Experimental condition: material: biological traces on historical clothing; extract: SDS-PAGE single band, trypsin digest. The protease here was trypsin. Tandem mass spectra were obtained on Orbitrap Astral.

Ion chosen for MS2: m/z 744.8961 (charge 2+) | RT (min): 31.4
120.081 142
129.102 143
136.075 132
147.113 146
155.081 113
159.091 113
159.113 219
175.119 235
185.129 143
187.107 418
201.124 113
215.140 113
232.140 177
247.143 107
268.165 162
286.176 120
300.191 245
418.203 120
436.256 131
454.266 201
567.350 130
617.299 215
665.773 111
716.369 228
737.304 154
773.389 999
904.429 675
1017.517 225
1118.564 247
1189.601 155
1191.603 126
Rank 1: SVLATLMGVAQGEGR (confidence 0.70); SVLATIMGVAQGEGR (confidence 0.30)
The sequence fits with Ile and with Leu.
Observed mass: 1487.778 Da
Interpreted peaks, assuming the first:
a2	159.113
y1	175.119
int LA	185.129
b2	187.107
int TL	215.140
y2	232.140
int LAT-H2O	268.165
int LAT	286.176
b3	300.191
y4	418.203
b5-H2O	454.266
b6-H2O	567.350
y6	617.299
y7	716.369
y8	773.389
y9	904.429
y10	1017.517
y11	1118.564
y12	1189.601